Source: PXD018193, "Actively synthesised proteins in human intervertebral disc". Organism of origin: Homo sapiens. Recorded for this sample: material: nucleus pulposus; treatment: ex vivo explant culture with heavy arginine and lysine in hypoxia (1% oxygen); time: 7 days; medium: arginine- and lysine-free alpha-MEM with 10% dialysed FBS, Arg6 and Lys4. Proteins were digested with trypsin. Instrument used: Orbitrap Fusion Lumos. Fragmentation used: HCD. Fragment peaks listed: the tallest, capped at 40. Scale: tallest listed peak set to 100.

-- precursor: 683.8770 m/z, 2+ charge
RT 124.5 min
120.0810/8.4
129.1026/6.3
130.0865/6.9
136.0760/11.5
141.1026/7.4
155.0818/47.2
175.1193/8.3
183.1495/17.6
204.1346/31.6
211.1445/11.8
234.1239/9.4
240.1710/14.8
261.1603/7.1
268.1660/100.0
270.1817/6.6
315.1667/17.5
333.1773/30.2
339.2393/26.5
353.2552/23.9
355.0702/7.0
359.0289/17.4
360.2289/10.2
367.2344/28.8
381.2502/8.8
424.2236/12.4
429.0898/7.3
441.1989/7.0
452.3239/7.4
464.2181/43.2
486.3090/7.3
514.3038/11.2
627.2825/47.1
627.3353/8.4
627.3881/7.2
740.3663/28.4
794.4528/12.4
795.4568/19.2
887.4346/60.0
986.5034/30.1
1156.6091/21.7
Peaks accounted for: 268.1660 b3, 887.4346 y6, 155.0818 int(PG), 627.2825 y4, 464.2181 y3, 333.1773 y2, 986.5034 y7, 367.2344 int(PGLV), 740.3663 y5, 353.2552 a4, 1156.6091 y9, 183.1495 a2, 315.1667 y2-H2O, 240.1710 a3, 424.2236 int(FLY), 211.1445 b2, 136.0760 Y immonium, 514.3038 int(PGLVF), 360.2289 int(LVF), 381.2502 b4, 627.3353 y10++, 120.0810 F immonium, 627.3881 b6, 261.1603 int(FL), 130.0865 y1-NH3, 270.1817 int(GLV), 129.1026 y1-H2O
Best match: LPGLVFLYME[Carbamidomethyl]K
Confidence: 0.75
Observed mass: 1365.739 Da